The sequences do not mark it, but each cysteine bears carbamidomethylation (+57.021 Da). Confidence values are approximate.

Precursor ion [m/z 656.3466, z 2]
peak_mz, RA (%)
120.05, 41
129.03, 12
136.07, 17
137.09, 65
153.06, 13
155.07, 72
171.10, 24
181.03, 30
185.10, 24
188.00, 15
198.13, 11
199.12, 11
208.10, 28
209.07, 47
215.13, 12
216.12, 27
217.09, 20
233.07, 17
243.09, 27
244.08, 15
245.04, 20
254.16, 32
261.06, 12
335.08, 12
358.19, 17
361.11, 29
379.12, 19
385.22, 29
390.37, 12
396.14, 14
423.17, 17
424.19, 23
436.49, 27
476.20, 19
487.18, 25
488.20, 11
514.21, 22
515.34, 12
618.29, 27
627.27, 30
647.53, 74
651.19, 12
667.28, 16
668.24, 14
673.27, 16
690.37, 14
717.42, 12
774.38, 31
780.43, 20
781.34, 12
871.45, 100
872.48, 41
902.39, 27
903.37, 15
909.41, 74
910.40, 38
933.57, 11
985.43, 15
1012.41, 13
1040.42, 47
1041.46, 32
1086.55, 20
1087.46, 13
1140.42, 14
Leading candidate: QPTNPFLEMVK(+8.01)
Probability correct: 99%
Monoisotopic mass: 1310.6784 Da; Explained intensity: 61%; Bond coverage: 9 of 10; Source protein: Sister chromatid cohesion protein PDS5 homolog A (PDS5A, Q29RF7); Protein positions: 602-612; Organism: Homo sapiens
What each peak is: y1 155.07; y2 254.16; y3 385.22; y4 514.21; y5 627.27; y6 774.38; y7 871.45; y7^2 436.49; y8 985.43; y9 1086.55; y1-H2O 137.09; b2-H2O 208.10; b2-NH3 209.07; b4-H2O 423.17; b4-NH3 424.19; b6-H2O 667.28; b7-H2O 780.43; b8-H2O 909.41; b9-H2O 1040.42; b10-NH3 1140.42; a2 198.13; prec-H2O^2 647.53; Imm-F 120.05; y7 13C 872.48; b8-H2O 13C 910.40; b9-H2O 13C 1041.46; y9 13C 1087.46

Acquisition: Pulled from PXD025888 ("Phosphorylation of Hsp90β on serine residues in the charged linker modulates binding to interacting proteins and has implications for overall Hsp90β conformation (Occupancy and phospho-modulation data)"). Source organism: Homo sapiens. The mass spectrometer was Orbitrap Fusion. Fragment tolerance: 0.5 m/z.